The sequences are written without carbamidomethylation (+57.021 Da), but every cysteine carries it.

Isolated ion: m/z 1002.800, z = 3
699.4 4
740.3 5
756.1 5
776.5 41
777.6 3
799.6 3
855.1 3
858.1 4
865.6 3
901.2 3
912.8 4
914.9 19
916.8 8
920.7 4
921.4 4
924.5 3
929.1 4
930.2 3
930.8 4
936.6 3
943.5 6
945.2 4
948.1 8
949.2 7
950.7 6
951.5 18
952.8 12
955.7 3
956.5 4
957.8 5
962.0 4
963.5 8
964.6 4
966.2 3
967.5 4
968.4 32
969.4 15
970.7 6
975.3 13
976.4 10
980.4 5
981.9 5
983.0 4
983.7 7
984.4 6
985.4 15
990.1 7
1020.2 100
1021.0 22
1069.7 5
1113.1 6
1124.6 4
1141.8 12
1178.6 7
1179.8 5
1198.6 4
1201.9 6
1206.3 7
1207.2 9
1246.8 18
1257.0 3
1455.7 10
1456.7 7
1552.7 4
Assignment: DVNWPLGWPIGGYPGPQGPYYCAAGADK [probable]
Monoisotopic mass: 3005.3807 Da; Matched intensity: 51%; Precursor neutral mass: 3005.378 Da
Labelled peaks:
- 776.5: y15 2+
- 858.1: y16 2+
- 914.9: y18 2+
- 1020.2: y20 2+
- 1113.1: y21 2+
- 1141.8: y22 2+
- 1246.8: y24 2+
- 968.4: b8
- 1178.6: b10
- 1455.7: b13
- 1552.7: b14
- 951.5: b8-NH3
- 969.4: b8 13C
- 1179.8: b10 13C
- 1456.7: b13 13C

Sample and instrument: Proteolysis: trypsin. Fragmentation type: CID. Expect fragment mass errors of up to 0.5 m/z.